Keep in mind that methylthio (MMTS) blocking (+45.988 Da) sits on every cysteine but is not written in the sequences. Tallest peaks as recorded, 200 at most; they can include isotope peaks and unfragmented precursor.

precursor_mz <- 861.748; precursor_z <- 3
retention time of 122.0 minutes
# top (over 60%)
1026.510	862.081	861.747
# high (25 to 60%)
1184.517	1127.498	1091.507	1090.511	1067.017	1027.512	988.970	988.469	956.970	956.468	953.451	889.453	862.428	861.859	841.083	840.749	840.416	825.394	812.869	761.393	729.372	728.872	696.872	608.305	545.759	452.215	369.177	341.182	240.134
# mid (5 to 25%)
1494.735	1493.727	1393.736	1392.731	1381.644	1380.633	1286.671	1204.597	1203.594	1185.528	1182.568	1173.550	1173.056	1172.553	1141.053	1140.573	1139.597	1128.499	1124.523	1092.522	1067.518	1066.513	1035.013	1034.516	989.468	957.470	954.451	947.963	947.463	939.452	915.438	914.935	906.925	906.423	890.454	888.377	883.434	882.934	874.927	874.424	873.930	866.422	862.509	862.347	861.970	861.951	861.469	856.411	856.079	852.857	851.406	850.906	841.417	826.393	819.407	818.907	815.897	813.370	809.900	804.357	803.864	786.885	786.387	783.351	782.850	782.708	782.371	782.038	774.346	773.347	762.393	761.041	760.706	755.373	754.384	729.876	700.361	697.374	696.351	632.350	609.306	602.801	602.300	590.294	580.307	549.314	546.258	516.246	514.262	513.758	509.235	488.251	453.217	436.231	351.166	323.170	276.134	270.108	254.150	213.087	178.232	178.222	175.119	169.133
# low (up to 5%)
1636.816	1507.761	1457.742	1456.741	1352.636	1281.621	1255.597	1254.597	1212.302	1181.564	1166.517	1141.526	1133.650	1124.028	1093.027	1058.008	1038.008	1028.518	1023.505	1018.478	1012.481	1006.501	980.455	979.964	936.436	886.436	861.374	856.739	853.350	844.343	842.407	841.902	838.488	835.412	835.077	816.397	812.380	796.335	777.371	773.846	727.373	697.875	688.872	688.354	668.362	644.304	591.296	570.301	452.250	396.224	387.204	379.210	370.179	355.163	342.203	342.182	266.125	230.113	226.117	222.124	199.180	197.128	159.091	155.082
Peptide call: (-17.03)-QKPDGVFQEDGPVIHQEM(+15.99)IGGFR (0.99)
Monoisotopic mass: 2582.2224 Da
Explained intensity: 73%
Precursor neutral mass: 2582.222 Da
Explained peaks:
1026.510: y(9)-CH4SO
861.747: precursor^3
840.749: precursor-CH4SO^3 M+1
1090.511: y(9)
988.469: y(17)^2
728.872: y(13)^2
988.970: y(17)^2 M+1
889.453: y(8)-CH4SO
729.372: y(13)^2 M+1
956.468: y(17)-CH4SO^2
953.451: y(8)
452.215: b(4)
341.182: int(KPD)
240.134: b(2)
761.393: y(7)-CH4SO
608.305: b(6)
956.970: y(17)-CH4SO^2 M+1
1027.512: y(9)-CH4SO M+1
696.872: y(13)-CH4SO^2
545.759: y(9)^2
369.177: int(PDGV)
1127.498: b(10)
841.083: precursor-CH4SO^3 M+2
840.416: precursor-CH4SO^3
825.394: y(7)
1091.507: y(9) M+1
1184.517: b(11)
1173.056: y(21)^2 M+1
782.371: y(21)^3 M+1
697.374: y(13)-CH4SO^2 M+1
782.038: y(21)^3
1139.597: y(10)-CH4SO
906.423: y(16)-NH3^2
270.108: int(PDG)
632.350: y(6)-CH4SO
580.307: a(6)
436.231: y(4)
546.258: y(9)^2 M+1
1380.633: b(13)
513.758: y(9)-CH4SO^2
1203.594: y(10)
786.387: y(14)^2
1494.735: b(14) M+1
954.451: y(8) M+1
1035.013: y(19)-CH4SO^2 M+1
755.373: b(7)
1128.499: b(10) M+1
890.454: y(8)-CH4SO M+1
175.119: y(1)
782.708: y(21)^3 M+2
914.935: y(16)^2
696.351: y(6)
883.434: b(8)
1185.528: b(11) M+1
549.314: y(5)
1381.644: b(13) M+1
1493.727: b(14)
906.925: y(16)-NH3^2 M+1
989.468: y(17)^2 M+2
602.300: y(10)^2
850.906: y(15)^2
514.262: y(9)-CH4SO^2 M+1
762.393: y(7)-CH4SO M+1
915.438: y(16)^2 M+1
851.406: y(15)^2 M+1
882.934: y(16)-CH4SO^2
1034.516: y(19)-CH4SO^2
856.079: precursor-NH3^3
1204.597: y(10) M+1
254.150: int(GPV)
815.897: b(15)^2
453.217: b(4) M+1
1172.553: y(21)^2
957.470: y(17)-CH4SO^2 M+2
818.907: y(15)-CH4SO^2
700.361: y(12)^2
754.384: y(14)-CH4SO^2
786.885: y(14)^2 M+1
276.134: int(FQ)
856.411: precursor-NH3^3 M+1
1066.513: y(19)^2
213.087: int(PD)
826.393: y(7) M+1
516.246: int(PDGVF)
509.235: b(5)
1124.523: y(20)^2 M+1
729.876: y(13)^2 M+2
609.306: b(6) M+1
819.407: y(15)-CH4SO^2 M+1
169.133: int(PV-CO)
841.417: precursor-CH4SO^3 M+3
1173.550: y(21)^2 M+2
602.801: y(10)^2 M+1
1393.736: y(13)-CH4SO M+1
590.294: b(6)-H2O
1392.731: y(13)-CH4SO
856.739: precursor-NH3^3 M+2
379.210: y(3)
841.902: y(15)-H2O^2
222.124: b(2)-H2O
1124.028: y(20)^2
370.179: int(PDGV) M+1
1166.517: b(11)-H2O
1456.741: y(13)
1028.518: y(9)-CH4SO M+2
727.373: a(7)
644.304: int(PDGVFQ)
816.397: b(15)^2 M+1
1012.481: b(9)
1636.816: y(15)-CH4SO
1457.742: y(13) M+1
1507.761: y(14)-CH4SO
979.964: y(17)-NH3^2
668.362: y(12)-CH4SO^2
1038.008: y(18)^2
570.301: y(10)-CH4SO^2
342.182: int(KPD) M+1
842.407: y(15)-H2O^2 M+1
266.125: int(HQ)
1058.008: y(19)-NH3^2
697.875: y(13)-CH4SO^2 M+2
155.082: int(GP)
197.128: int(PV)
591.296: b(6)-H2O M+1

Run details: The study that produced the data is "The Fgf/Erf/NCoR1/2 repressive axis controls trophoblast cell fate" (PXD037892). Sample species: Mus musculus. Experimental condition: strain: TSGFP trophoblast stem cell line; material: trophoblast stem cells; genotype: Tbl1x-3xFlag overexpression; treatment: PD0325901; dose: 3 µM; extract: anti-FLAG co-immunoprecipitation of nuclear extract, on-bead digest; method: Orbitrap Fusion Lumos. The peptides come from proteins digested with trypsin. Fragment ions were generated by HCD.